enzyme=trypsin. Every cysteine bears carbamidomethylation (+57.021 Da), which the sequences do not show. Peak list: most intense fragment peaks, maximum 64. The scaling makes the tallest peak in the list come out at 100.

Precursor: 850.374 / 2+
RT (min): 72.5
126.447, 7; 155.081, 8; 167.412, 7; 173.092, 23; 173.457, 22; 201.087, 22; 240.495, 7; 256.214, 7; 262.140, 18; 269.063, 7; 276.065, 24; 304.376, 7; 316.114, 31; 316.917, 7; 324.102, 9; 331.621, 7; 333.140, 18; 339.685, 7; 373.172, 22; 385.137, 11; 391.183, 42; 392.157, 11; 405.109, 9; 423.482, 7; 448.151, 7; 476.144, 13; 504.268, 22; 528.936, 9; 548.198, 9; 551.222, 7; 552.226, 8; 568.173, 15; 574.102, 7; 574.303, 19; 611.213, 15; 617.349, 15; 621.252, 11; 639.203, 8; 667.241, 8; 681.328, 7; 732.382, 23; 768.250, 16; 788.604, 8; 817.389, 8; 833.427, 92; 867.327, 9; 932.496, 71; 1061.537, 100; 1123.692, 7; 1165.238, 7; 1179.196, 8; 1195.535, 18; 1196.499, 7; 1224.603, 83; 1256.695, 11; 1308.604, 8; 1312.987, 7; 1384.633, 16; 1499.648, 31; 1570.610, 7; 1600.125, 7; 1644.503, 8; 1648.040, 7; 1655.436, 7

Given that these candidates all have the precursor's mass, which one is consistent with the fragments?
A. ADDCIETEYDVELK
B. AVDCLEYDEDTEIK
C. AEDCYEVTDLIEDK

Select C (AEDCYEVTDLIEDK). Matched b and y ions per candidate: 0 for A, 0 for B and 17 for C.

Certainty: very strong
Fragment ions:
y2 +DK	262.140
y3 +E	391.183
y4 +I	504.268
y5 +L	617.349
y6 +D	732.382
y7 +T	833.427
y8 +V	932.496
y9 +E	1061.537
y10 +Y	1224.603
y11 +C	1384.633
y12 +D	1499.648
b2 +AE	201.087
b3 +D	316.114
b4 +C	476.144
b5 +Y	639.203
b6 +E	768.250
b7 +V	867.327
y3-H2O	373.172
a2	173.092
a4	448.151
a5	611.213
internal DC	276.065
internal CY	324.102
internal EDC	405.109
internal EDCY	568.173